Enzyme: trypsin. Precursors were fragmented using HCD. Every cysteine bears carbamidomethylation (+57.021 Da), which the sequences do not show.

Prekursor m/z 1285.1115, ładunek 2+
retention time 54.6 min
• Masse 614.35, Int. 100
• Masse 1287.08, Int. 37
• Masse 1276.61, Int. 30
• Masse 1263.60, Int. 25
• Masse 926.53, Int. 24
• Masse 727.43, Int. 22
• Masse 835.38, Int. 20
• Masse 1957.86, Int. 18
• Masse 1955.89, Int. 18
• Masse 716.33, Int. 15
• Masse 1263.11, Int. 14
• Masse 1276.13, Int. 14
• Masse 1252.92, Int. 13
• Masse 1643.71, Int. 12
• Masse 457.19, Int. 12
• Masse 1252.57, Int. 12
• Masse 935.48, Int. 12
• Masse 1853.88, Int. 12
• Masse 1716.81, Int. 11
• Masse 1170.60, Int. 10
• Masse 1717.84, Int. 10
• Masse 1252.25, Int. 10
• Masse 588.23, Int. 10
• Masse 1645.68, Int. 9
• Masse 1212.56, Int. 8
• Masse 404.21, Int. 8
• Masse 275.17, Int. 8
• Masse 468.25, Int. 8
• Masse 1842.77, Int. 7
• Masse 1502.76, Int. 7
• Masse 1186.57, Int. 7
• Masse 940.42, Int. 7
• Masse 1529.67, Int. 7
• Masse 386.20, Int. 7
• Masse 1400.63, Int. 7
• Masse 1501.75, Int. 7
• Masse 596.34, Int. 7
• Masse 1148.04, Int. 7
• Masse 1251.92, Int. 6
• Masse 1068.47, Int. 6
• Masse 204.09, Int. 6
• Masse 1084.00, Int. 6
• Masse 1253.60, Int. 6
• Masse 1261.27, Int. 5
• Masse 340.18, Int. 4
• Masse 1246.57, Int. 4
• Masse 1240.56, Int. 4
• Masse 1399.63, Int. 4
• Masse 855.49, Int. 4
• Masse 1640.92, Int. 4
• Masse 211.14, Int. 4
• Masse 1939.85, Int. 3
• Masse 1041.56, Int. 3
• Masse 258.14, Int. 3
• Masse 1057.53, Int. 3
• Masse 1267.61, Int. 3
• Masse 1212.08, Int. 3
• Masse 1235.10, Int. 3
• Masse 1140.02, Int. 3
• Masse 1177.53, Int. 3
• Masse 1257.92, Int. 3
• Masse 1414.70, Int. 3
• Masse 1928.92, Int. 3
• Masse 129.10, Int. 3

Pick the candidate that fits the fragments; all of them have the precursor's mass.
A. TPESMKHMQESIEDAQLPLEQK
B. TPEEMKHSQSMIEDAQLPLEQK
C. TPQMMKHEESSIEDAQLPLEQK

TPEEMKHSQSMIEDAQLPLEQK, labeled B. Matched b and y ions by option: 14 for A, 23 for B and 14 for C.

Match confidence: 99%
Interpreted peaks:
- 129.10: y1-H2O
- 211.14: internal LP
- 258.14: y2-NH3
- 275.17: y2
- 340.18: internal PLE
- 386.20: y3-H2O
- 404.21: y3
- 457.19: b4
- 468.25: internal PLEQ
- 588.23: b5
- 596.34: y5-H2O
- 614.35: y5
- 716.33: b6
- 727.43: y6
- 835.38: b7-H2O
- 855.49: y7
- 926.53: y8
- 940.42: b8
- 1041.56: y9
- 1068.47: b9
- 1148.04: b20(2+)
- 1170.60: y10
- 1177.53: y20-NH3(2+)
- 1212.08: b21(2+)
- 1276.13: prec-H2O(2+)
- 1276.61: prec-NH3(2+)
- 1399.63: b12
- 1414.70: y12
- 1501.75: y13
- 1502.76: y13 M+1
- 1643.71: b14
- 1716.81: y15
- 1842.77: b16
- 1853.88: y16
- 1955.89: b17